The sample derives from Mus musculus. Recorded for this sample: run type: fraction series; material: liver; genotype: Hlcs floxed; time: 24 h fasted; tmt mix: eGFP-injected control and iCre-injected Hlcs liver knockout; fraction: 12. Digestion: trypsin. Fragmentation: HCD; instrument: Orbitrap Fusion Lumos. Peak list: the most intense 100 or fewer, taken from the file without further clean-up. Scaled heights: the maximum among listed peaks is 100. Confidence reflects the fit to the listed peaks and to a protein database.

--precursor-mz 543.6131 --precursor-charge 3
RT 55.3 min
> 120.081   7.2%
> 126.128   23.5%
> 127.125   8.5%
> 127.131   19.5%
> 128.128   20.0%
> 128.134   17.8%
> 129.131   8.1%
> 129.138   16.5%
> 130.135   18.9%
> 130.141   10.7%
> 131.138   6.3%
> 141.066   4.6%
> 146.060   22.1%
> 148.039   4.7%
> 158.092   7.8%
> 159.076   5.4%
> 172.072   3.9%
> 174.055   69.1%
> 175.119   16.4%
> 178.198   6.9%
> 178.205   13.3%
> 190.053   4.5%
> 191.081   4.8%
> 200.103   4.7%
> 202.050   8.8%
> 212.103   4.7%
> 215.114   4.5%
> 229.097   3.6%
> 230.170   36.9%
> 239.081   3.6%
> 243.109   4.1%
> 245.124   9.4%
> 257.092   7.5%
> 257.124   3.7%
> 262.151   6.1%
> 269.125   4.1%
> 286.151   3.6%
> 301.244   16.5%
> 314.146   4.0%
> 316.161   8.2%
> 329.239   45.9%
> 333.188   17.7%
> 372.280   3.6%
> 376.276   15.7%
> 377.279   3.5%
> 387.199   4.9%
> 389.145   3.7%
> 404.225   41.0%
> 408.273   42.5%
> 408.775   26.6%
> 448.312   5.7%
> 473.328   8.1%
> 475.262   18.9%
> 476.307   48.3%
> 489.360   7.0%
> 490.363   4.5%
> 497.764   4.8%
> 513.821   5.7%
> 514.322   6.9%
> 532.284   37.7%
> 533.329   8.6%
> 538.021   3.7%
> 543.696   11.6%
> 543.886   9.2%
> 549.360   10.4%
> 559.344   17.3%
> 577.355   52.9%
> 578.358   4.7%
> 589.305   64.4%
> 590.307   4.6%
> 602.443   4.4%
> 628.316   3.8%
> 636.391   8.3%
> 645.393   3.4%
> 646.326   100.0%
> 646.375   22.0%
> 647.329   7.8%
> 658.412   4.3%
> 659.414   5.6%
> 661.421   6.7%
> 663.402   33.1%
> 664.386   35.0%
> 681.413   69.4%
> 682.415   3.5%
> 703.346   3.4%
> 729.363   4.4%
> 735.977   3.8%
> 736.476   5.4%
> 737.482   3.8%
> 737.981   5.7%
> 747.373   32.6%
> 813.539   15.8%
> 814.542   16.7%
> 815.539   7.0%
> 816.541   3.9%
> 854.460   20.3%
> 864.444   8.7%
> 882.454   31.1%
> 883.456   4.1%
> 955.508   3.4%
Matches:
#1 [TMT6plex]-VFTSW[Dioxidation]TGGGAAASR - 0.90
Modified residues: a TMT 6/10/11-plex tag on the N-terminus and dioxidation on W5; Formula: C68[13C]4H110N19[15N]O23; Calculated monoisotopic mass: 1627.8157 Da; Matched intensity: 64%; Backbone bonds with an ion: 13 of 13; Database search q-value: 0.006; Protein match: Protease 1 (P15636); Residues: 435-448; Organism: Achromobacter lyticus; Measured neutral mass: 1627.817 Da; Order taken from the database: none
Identified fragments: imm F at 120.081; reporter at 126.128; reporter at 127.125; reporter at 127.131; reporter at 128.128; reporter at 128.134; reporter at 129.131; reporter at 129.138; reporter at 130.135; reporter at 130.141; reporter at 131.138; internal TG-H2O at 141.066; y1-NH3 at 158.092; internal TG at 159.076; internal GGG at 172.072; y1 at 175.119; internal GAA at 200.103; cleaved tag at 230.170; internal GGGA at 243.109; y2-NH3 at 245.124; internal GGAA at 257.124; y2 at 262.151; y7-H2O²⁺ at 286.151; a1 at 301.244; y3-NH3 at 316.161; b1 at 329.239; y3 at 333.188; y4-NH3 at 387.199; y4 at 404.225; a2 at 448.312; y5 at 475.262; b2 at 476.307; y6 at 532.284; a3 at 549.360; b3-H2O at 559.344; b3 at 577.355; b3 M+1 at 578.358; y7 at 589.305; y7 M+1 at 590.307; y8-H2O at 628.316; a4 at 636.391; y8 at 646.326; b4-H2O at 646.375; y8 M+1 at 647.329; b4 at 664.386; y9-H2O at 729.363; y9 at 747.373; a5 at 854.460; b5-H2O at 864.444; b5 at 882.454; b5 M+1 at 883.456